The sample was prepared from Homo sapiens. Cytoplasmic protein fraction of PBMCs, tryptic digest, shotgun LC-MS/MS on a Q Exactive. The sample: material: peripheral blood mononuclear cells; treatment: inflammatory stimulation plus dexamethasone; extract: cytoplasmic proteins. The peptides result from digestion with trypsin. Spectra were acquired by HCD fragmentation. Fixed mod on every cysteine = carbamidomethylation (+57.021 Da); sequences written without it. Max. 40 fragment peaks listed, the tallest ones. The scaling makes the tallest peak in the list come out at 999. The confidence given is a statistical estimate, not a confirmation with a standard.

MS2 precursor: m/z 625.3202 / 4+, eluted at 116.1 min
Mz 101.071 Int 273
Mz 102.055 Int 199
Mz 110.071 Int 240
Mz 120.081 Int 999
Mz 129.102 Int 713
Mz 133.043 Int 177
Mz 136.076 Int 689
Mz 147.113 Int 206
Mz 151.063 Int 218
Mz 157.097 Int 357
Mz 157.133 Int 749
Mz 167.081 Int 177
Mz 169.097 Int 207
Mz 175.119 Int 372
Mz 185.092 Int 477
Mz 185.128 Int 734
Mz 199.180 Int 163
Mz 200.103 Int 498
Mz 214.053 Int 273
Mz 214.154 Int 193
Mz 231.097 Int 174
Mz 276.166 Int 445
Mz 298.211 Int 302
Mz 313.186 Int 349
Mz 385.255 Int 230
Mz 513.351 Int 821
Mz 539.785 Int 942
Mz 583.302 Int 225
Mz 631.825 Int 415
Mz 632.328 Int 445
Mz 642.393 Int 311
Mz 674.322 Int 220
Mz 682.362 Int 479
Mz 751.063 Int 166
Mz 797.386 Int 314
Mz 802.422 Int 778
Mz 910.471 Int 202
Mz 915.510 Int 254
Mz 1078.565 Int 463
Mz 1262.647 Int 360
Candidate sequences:
1. TM[+15.9949]GCIRVDKITEYLCEPLRK	probable
Modified residues: oxidation on M2
Calculated mass: 2497.2491 Da
Error: +1.0 ppm
Matched intensity: 40%
Neutral mass: 2497.252 Da
Order not shown by the fragments: T1-E12, P17-R19
Fragment assignments: 147.11 [y1], 513.35 [y4], 642.39 [y5], 802.42 [y6], 915.51 [y7], 1078.57 [y8], 539.79 [y8++], 129.10 [y1-H2O], 313.19 [y5-NH3++], 185.09 [b2-CH4SO], 102.06 [E immonium], 133.04 [C(cam) immonium], 136.08 [Y immonium]